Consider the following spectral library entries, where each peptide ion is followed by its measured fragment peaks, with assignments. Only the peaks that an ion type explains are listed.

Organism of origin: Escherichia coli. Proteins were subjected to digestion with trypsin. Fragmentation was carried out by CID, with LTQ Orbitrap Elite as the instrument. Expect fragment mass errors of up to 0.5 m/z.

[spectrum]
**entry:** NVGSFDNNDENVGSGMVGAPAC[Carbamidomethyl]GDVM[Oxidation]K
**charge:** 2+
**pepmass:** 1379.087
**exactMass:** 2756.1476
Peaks
875.2 [1037] "y8-H2O"
893.2 [9550] "y8"
894.2 [5488] "y8 isotope"
964.4 [2429] "y9"
1021.3 [9999] "y10"
1022.2 [2334] "y10 isotope"
1092.1 [969] "b10"
1120.3 [2944] "y11"
1121.3 [2197] "y11 isotope"
1191.5 [748] "y23-H2O++"
1206.3 [1681] "b11"
1207.4 [846] "b11 isotope"
1251.3 [677] "y12"
1287.3 [1181] "b12-H2O"
1288.4 [2942] "b12-NH3"
1289.4 [1000] "b12-NH3 isotope"
1305.3 [2683] "b12"
1308.3 [4321] "y13"
1309.4 [1640] "y13 isotope"
1345.3 [731] "b13-NH3"
1395.3 [910] "y14"
1434.4 [759] "y15-H2O"
1449.3 [953] "b14"
1452.4 [9501] "y15"
1453.4 [4265] "y15 isotope"
1551.4 [2171] "y16"
1552.6 [740] "y16 isotope"
1619.4 [809] "b16-H2O"
1637.3 [2019] "b16"
1665.5 [1388] "y17"
1718.5 [828] "b17-H2O"
1719.5 [2663] "b17-NH3"
1736.3 [5786] "b17"
1737.5 [1795] "b17 isotope"
1847.5 [2651] "b19-NH3"
1848.5 [1124] "b19-NH3 isotope"
1864.5 [5810] "b19"
1865.7 [1941] "b19 isotope"
Confidence: 0.99